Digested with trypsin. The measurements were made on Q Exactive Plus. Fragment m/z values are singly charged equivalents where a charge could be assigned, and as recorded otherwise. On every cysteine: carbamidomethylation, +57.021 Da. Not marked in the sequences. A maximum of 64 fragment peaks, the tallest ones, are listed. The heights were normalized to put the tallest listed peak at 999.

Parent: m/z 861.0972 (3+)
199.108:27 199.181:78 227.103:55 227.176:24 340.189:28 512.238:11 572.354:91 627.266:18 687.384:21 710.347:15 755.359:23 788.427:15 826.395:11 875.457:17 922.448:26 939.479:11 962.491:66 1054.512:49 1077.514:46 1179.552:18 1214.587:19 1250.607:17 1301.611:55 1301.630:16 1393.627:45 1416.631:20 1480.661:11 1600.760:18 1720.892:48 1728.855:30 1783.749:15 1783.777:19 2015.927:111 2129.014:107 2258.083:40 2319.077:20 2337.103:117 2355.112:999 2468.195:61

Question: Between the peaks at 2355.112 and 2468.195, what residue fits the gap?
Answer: A difference of 113.083 is observed; it matches leucine or isoleucine (L/I), residue mass 113.084.

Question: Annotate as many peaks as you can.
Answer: internal PE-28 at 199.108, a2 at 199.181, internal PE at 227.103, b2 at 227.176, internal LPE at 340.189, internal PELGD at 512.238, y5 at 572.354, internal PELGDD at 627.266, y6 at 687.384, y7 at 788.427, y8 at 875.457, y17^2 at 922.448, y9 at 962.491, y10 at 1077.514, y11 at 1214.587, y12 at 1301.611, y13 at 1416.631, y15 at 1600.760, y16 at 1728.855, y19 at 2015.927, y20 at 2129.014, y22-18 at 2337.103, y22 at 2355.112, y23 at 2468.195

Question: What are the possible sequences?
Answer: {"ILPELGDDKAIDSHDSSTN[Deamidated]GLINR": "98%"}

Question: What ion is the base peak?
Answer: The peak at m/z 2355.112 is the ion y22, which here means the last 22 residues (PELGDDKAIDSHDSSTNGLINR), charge 1+.

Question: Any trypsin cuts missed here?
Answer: Uncut after K9; total 1.

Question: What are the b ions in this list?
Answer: b2.

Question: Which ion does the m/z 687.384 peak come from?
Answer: m/z 687.384 is due to y6, that is, the last 6 residues (NGLINR), charge 1+.